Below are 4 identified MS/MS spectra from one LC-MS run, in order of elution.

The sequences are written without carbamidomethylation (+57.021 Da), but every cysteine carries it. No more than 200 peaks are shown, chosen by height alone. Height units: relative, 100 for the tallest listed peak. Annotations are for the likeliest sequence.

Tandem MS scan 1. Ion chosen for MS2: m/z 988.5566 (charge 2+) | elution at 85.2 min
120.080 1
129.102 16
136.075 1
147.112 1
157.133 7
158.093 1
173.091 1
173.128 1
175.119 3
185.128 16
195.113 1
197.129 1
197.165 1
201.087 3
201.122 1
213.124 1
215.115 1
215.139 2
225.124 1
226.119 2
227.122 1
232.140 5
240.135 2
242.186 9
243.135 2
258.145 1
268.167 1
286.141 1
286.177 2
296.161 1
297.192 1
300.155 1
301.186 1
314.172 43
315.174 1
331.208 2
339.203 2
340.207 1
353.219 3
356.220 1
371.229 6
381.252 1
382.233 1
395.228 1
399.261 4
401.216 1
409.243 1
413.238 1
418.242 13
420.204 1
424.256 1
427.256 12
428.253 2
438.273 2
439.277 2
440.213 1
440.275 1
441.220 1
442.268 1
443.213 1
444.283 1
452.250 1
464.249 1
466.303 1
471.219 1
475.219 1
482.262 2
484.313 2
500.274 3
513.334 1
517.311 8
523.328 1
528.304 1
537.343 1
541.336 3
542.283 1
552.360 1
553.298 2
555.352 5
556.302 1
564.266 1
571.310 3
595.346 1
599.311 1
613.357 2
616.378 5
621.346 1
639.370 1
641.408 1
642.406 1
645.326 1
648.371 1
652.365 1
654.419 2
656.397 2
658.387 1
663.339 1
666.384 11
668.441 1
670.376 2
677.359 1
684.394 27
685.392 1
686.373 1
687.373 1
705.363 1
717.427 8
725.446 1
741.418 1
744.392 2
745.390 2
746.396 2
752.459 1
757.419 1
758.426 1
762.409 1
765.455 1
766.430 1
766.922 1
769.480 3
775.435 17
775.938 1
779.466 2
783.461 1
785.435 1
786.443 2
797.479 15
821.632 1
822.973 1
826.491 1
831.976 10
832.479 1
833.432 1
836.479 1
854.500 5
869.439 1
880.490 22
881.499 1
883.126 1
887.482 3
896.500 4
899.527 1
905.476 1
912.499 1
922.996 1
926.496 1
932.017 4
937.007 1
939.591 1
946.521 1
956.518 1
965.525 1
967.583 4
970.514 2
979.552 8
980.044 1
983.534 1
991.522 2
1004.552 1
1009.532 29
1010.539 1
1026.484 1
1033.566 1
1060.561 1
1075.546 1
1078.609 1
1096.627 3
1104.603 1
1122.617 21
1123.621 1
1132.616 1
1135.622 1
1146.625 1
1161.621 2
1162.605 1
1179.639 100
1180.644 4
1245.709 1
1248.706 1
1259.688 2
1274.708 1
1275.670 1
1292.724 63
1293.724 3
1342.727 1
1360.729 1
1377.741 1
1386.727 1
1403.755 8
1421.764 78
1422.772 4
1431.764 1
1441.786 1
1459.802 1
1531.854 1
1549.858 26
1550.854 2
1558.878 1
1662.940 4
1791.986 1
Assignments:
136.075 imm Y
157.133 a2
158.093 y1-NH3
173.091 internal-AE-CO
173.128 internal-TV-CO
175.119 y1
185.128 b2
201.087 internal-AE
201.122 internal-TV
215.115 y2-NH3
215.139 internal-EL-CO
225.124 internal-EL-H2O
232.140 y2
240.135 internal-KE-H2O
242.186 internal-LK
243.135 internal-EL
258.145 internal-KE
286.177 a3
296.161 b3-H2O
300.155 internal-ELG
314.172 b3
315.174 b3 iso1
331.208 y3
353.219 internal-ELK-H2O
371.229 internal-ELK
399.261 a4
401.216 y4-NH3
409.243 b4-H2O
413.238 internal-ELGL
418.242 y4
427.256 b4
428.253 internal-KELG
442.268 internal-AELK
484.313 internal-LKEL
500.274 internal-ELKE
517.311 y5
537.343 b5-H2O
553.298 y10-NH3++
555.352 b5
616.378 y6
621.346 b11-H2O++
656.397 a6
666.384 b6-H2O
684.394 b6
685.392 b6 iso1
717.427 y7
766.430 y14-H2O++
766.922 y14-NH3++
769.480 a7
775.435 y14++
775.938 y14++ iso1
779.466 b7-H2O
797.479 b7
822.973 y15-H2O++
831.976 y15++
832.479 y15++ iso1
854.500 b8
880.490 y8
881.499 y8 iso1
896.500 y16++
932.017 y17++
939.591 a9
967.583 b9
979.552 prec-H2O++
991.522 y9-H2O
1009.532 y9
1010.539 y9 iso1
1078.609 b10-H2O
1096.627 b10
1104.603 y10-H2O
1122.617 y10
1123.621 y10 iso1
1161.621 y11-H2O
1162.605 y11-NH3
1179.639 y11
1180.644 y11 iso1
1259.688 b11
1274.708 y12-H2O
1292.724 y12
1293.724 y12 iso1
1342.727 b12-H2O
1360.729 b12
1403.755 y13-H2O
1421.764 y13
1422.772 y13 iso1
1441.786 b13-H2O
1459.802 b13
1531.854 y14-H2O
1549.858 y14
1550.854 y14 iso1
1558.878 b14
1662.940 y15
1791.986 y16
Potential peptides: {"IAELKELGLEYTVVSVGR": "99%"}

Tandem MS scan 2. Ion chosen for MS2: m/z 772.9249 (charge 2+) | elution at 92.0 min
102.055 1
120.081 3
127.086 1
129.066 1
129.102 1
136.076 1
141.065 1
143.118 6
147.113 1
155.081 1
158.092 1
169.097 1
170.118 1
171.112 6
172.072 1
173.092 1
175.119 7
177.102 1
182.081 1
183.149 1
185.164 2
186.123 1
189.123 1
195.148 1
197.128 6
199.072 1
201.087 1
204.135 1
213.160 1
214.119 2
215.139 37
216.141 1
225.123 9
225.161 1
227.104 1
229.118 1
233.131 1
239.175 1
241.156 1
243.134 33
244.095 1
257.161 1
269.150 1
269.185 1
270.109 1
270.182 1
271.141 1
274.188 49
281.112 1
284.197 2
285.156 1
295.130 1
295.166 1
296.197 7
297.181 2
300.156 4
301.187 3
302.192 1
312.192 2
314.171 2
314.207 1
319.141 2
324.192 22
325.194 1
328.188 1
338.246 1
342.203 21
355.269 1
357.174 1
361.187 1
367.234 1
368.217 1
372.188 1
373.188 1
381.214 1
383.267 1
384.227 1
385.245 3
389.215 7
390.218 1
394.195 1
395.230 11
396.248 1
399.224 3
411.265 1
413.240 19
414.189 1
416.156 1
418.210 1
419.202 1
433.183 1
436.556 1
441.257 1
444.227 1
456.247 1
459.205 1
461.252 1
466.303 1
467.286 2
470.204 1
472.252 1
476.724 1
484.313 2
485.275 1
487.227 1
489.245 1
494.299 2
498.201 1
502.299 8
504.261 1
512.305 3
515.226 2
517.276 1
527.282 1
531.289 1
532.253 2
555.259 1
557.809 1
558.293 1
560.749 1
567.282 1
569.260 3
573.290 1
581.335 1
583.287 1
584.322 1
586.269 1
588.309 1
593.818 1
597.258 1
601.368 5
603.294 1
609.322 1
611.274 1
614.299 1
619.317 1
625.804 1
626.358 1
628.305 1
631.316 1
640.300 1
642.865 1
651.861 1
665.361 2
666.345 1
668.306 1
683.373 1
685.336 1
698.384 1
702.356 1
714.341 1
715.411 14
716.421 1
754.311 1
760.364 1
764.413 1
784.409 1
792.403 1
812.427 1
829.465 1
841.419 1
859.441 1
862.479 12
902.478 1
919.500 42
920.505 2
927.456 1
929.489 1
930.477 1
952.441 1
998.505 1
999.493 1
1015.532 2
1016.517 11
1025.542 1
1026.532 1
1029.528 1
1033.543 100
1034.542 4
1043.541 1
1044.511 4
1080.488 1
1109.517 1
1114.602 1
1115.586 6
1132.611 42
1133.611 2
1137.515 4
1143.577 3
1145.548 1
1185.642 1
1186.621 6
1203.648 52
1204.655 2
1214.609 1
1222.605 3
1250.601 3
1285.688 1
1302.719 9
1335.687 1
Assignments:
102.055 a1
120.081 imm F
143.118 internal-VA-CO
158.092 y1-NH3
171.112 internal-VA
172.072 internal-NG
175.119 y1
185.164 internal-LV-CO
186.123 internal-VN-CO
213.160 internal-LV
214.119 internal-VN
215.139 a2
216.141 a2 iso1
225.123 b2-H2O
229.118 internal-LD
243.134 b2
257.161 y2-NH3
270.182 internal-VAV
271.141 internal-VNG
274.188 y2
284.197 internal-LVA
285.156 internal-AVN
314.207 a3
319.141 internal-NGF
324.192 b3-H2O
325.194 b3-H2O iso1
328.188 internal-VLD
342.203 b3
361.187 internal-FNV
372.188 y3-NH3
383.267 internal-LVAV
384.227 internal-VAVN
385.245 a4
389.215 y3
390.218 y3 iso1
395.230 b4-H2O
413.240 b4
418.210 internal-VNGF
433.183 internal-NGFN
484.313 a5
485.275 y4-NH3
494.299 b5-H2O
502.299 y4
512.305 b5
517.276 y9++
557.809 y10-H2O++
558.293 y10-NH3++
593.818 y11-NH3++
601.368 y5
609.322 b6-NH3
626.358 b6
651.861 y12++
665.361 b7-H2O
666.345 b7-NH3
683.373 b7
698.384 y6-NH3
715.411 y6
716.421 y6 iso1
764.413 prec-NH3++
812.427 b8-H2O
862.479 y7
902.478 y8-NH3
919.500 y8
920.505 y8 iso1
927.456 b9-NH3
1015.532 y9-H2O
1016.517 y9-NH3
1025.542 b10-H2O
1026.532 b10-NH3
1033.543 y9
1034.542 y9 iso1
1114.602 y10-H2O
1115.586 y10-NH3
1132.611 y10
1133.611 y10 iso1
1185.642 y11-H2O
1186.621 y11-NH3
1203.648 y11
1204.655 y11 iso1
1285.688 y12-NH3
1302.719 y12
Potential peptides: {"ELVAVNGFNVLDVR": "99%"}

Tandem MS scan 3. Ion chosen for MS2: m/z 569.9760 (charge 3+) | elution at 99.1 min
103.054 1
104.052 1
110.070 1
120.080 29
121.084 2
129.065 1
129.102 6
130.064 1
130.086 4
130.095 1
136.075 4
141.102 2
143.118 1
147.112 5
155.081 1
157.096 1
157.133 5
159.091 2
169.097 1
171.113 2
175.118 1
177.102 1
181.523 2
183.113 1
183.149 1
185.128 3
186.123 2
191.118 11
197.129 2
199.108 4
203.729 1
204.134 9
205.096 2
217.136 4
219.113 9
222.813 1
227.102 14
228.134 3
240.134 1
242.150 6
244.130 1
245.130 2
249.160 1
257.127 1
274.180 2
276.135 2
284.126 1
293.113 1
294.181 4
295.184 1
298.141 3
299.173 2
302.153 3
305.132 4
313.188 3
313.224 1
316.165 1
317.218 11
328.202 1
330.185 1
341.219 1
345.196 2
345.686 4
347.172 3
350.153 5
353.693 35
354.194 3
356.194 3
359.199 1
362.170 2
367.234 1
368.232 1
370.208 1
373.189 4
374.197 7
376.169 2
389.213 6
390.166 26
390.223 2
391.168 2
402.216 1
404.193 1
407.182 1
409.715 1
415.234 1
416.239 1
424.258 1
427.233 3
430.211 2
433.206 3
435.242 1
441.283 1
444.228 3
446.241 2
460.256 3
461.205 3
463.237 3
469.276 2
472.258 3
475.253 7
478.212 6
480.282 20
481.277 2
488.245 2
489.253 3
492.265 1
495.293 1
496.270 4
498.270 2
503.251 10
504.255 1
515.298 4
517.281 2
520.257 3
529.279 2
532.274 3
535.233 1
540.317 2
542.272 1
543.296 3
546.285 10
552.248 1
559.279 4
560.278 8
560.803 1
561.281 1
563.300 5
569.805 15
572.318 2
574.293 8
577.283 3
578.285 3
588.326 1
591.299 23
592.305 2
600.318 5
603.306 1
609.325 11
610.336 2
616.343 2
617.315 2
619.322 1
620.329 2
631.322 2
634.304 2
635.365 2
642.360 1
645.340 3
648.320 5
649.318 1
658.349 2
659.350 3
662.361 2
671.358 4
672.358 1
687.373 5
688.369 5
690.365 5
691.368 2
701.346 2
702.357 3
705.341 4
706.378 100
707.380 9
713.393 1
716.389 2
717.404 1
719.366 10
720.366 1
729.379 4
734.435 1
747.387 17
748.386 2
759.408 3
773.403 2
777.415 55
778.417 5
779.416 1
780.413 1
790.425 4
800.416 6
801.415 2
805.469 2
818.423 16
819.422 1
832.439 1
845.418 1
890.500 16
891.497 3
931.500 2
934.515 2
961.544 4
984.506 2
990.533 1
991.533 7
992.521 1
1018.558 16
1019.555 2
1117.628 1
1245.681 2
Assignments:
104.052 imm M
120.080 imm F
121.084 imm F iso1
129.065 internal-GA
129.102 y1-H2O
130.086 y1-NH3
136.075 imm Y
141.102 internal-AP-CO
143.118 internal-LG-CO
147.112 y1
157.096 internal-VG
157.133 internal-AI-CO
169.097 internal-AP
171.113 internal-LG
185.128 internal-AI
186.123 y2-H2O
191.118 a2
199.108 internal-PE-CO
204.134 y2
217.136 internal-ML-CO
219.113 b2
227.102 internal-PE
228.134 internal-GAV
242.150 internal-LGA
245.130 internal-ML
293.113 internal-EY
298.141 internal-APE
299.173 internal-AVGA
302.153 internal-MLG
313.188 internal-GAIA
317.218 y3
341.219 internal-LGAV
350.153 b3
353.693 y6++
354.194 y6++ iso1
373.189 internal-AMLG
389.213 y7++
390.166 internal-PEY
391.168 internal-PEY iso1
435.242 a4
461.205 internal-APEY
463.237 b4
480.282 y4
492.265 a5
503.251 internal-PEYL
504.255 internal-PEYL iso1
520.257 b5
563.300 a6
591.299 b6
592.305 b6 iso1
609.325 y5
688.369 y6-H2O
690.365 b7
691.368 b7 iso1
706.378 y6
707.380 y6 iso1
729.379 b8-H2O
747.387 b8
748.386 b8 iso1
759.408 y7-H2O
777.415 y7
778.417 y7 iso1
779.416 y7 iso2
790.425 a9
800.416 b9-H2O
801.415 b9-H2O iso1
818.423 b9
819.422 b9 iso1
890.500 y8
891.497 y8 iso1
931.500 b10
961.544 y9
1018.558 y10
1019.555 y10 iso1
1117.628 y11
1245.681 y13
Potential peptides: {"FAMLGAVGAIAPEYLGK": "99%"}

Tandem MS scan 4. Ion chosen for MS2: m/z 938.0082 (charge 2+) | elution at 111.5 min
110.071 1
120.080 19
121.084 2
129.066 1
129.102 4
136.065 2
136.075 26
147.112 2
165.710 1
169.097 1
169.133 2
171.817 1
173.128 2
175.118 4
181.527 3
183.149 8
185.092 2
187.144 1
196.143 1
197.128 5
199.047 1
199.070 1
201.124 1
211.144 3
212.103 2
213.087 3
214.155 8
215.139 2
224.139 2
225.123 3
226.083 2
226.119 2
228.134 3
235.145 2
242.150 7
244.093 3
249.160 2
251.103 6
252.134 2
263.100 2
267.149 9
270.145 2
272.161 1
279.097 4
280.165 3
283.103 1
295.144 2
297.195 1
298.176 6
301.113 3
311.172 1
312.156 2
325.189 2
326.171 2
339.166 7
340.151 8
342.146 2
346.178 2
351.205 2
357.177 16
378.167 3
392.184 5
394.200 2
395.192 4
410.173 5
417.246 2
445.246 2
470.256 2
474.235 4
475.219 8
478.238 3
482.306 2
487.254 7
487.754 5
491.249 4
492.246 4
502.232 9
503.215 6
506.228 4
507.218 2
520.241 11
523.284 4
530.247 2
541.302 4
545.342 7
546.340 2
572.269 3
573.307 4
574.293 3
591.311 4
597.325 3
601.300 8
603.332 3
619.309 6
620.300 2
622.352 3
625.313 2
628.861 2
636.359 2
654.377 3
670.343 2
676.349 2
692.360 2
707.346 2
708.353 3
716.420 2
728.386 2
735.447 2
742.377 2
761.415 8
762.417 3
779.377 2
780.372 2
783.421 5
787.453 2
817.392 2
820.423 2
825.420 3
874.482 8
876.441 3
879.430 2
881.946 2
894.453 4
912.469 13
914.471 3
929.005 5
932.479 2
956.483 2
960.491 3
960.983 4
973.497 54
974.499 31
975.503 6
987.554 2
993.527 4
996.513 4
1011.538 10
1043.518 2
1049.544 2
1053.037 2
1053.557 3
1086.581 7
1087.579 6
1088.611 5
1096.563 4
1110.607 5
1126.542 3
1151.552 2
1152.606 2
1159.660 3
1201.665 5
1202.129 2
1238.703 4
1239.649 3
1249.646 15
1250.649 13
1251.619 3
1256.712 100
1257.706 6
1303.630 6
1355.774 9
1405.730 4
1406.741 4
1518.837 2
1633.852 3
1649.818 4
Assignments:
129.102 y1-H2O
136.075 imm Y
147.112 y1
214.155 a2
224.139 b2-H2O
225.123 b2-NH3
242.150 b2
252.134 internal-PAT-H2O
270.145 internal-PAT
272.161 internal-ISA
339.166 b3-H2O
340.151 b3-NH3
357.177 b3
378.167 internal-DYV
392.184 internal-LDY
475.219 internal-DYVP
491.249 internal-LDYV
492.246 a4
502.232 b4-H2O
503.215 b4-NH3
520.241 b4
591.311 a5
601.300 b5-H2O
603.332 y5
619.309 b5
628.861 y12++
716.420 y6
787.453 y7
874.482 y8
929.005 prec-H2O++
987.554 y9
1088.611 y10
1159.660 y11
1238.703 y12-H2O
1256.712 y12
1257.706 y12 iso1
1355.774 y13
1518.837 y14
1633.852 y15
Potential peptides: {"QLDYVPATISALEEVVK": "99%"}
Probable co-eluting peptide: FFDPLSLAGTIENGVYIPDTDKLER/3 at m/z 937.48, with y1 175.118, b2 295.144, b3 410.173, y3 417.246, y4 545.342, y6 761.415, b7 820.423, y7 876.441, y8 973.497, y9 1086.581, y10 1249.646, y12 1405.730

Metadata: The sample was taken from Lathyrus oleraceus. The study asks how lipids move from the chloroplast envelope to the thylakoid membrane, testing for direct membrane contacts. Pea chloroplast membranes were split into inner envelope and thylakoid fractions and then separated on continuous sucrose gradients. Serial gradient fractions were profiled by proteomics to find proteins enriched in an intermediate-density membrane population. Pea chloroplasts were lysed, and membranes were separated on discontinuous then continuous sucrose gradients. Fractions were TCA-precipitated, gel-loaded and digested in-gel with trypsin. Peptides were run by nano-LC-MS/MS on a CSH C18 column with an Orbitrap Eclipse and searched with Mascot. Recorded for this sample: material: chloroplast membrane fraction; extract: sucrose gradient membrane fraction, in-gel tryptic digest. Protein digestion was performed with trypsin. Data acquired on Orbitrap Eclipse.